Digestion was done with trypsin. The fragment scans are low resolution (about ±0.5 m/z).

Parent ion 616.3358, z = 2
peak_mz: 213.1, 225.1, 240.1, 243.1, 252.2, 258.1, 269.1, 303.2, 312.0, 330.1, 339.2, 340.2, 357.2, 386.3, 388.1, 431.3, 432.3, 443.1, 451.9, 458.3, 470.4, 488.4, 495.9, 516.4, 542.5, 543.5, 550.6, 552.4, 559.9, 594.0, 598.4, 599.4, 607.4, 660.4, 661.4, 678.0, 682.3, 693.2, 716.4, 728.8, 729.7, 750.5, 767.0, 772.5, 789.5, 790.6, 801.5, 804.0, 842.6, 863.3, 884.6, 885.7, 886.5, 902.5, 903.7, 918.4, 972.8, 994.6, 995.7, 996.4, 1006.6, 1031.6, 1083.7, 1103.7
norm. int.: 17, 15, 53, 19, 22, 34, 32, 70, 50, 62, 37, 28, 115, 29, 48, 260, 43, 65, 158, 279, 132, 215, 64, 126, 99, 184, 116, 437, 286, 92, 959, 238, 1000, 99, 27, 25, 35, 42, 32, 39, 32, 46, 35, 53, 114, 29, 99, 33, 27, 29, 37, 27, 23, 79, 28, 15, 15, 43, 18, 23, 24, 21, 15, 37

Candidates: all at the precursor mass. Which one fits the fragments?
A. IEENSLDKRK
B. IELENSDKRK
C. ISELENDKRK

Candidate C: ISELENDKRK. Series b and y, matched ions: 7 for A, 7 for B and 13 for C.

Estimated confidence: 0.99
Assignments: 303.2 y2, 330.1 b3, 431.3 y3, 432.3 y3 isotope, 451.9 y7++, 516.4 y8++, 543.5 b9++, 559.9 y9++, 607.4 p-H2O++, 660.4 y5, 661.4 y5 isotope, 789.5 y6, 790.6 y6 isotope, 801.5 b7, 884.6 y7-H2O, 885.7 y7-H2O isotope, 902.5 y7, 903.7 y7 isotope, 1031.6 y8